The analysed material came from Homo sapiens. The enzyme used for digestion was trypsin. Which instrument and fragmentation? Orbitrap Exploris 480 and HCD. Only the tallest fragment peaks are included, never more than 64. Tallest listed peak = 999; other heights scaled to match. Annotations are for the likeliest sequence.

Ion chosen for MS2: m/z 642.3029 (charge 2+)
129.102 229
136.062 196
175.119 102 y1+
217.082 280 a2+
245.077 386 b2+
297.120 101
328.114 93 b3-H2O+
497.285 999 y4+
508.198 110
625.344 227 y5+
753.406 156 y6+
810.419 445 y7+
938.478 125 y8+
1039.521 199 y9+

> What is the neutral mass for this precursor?
1282.591 Da, obtained as 2 × (m/z − 1.00728).

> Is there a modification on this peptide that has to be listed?
No.

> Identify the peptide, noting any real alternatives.
DETQGQQPPQR
Certainty: confident

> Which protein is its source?
Y-box-binding protein 1 (YBX1, P67809), residues 269 to 279.

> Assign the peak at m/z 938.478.
Assignment for m/z 938.478: y8+, i.e. the last 8 residues (QGQQPPQR), charge 1+.

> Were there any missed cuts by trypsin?
None.